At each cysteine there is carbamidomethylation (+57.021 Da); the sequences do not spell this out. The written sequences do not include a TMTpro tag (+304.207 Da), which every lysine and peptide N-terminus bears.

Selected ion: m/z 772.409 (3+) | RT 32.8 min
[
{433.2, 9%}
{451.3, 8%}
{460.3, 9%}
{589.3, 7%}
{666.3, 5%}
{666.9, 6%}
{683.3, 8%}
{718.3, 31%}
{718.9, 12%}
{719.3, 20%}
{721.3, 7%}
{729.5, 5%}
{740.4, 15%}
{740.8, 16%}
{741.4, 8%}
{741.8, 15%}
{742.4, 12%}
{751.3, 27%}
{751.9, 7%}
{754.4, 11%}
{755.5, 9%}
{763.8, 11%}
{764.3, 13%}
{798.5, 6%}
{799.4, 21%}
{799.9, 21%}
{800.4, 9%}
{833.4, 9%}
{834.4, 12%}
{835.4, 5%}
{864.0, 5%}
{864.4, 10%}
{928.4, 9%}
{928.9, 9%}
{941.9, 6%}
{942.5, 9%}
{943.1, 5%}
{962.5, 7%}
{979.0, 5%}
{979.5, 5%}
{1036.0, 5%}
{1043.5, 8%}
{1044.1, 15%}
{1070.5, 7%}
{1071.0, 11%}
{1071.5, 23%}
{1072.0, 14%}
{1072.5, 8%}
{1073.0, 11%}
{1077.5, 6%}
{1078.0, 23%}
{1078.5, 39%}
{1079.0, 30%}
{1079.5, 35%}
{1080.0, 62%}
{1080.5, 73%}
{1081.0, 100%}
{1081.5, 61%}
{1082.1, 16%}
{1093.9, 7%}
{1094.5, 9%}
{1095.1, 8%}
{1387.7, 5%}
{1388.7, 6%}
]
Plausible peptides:
1. QCQISKEDEETLAR (90%)
Mods: only the fixed ones; Chemical formula: C84[13C]14H165N23[15N]4O34S; Calculated monoisotopic mass: 2314.2084 Da; Matched intensity: 18%; Bond coverage: 10 of 13; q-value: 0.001
Labelled peaks:
433.2	b1
460.3	y4
589.3	y5
718.3	y6
721.3	b3
742.4	b7^2
799.4	b8^2
833.4	y7
834.4	b4
835.4	b4 13C
864.4	b9^2
928.9	b10^2
941.9	y13^2
962.5	y8
979.0	b11^2
1071.5	b13^2

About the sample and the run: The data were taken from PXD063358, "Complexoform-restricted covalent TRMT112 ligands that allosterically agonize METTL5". The sample comes from Homo sapiens. Sample conditions: strain: Ramos; material: cells; extract: streptavidin enrichment of probe-labelled proteins (protein-directed ABPP); method: TMT multiplex, MS3, Orbitrap; multiplexed conditions: DMSO or competitors FWG-1A, FWG-1B, FWG-2A, FWG-2B (50 µM, 3 h) followed by alkyne probes FWG-3A, FWG-3B, FWG-4A, FWG-4B (10 µM, 1 h); fraction: 05. Digestion was done with trypsin. Peptide fragmentation: CID. Low-resolution MS/MS; allow 0.5 m/z on fragment masses.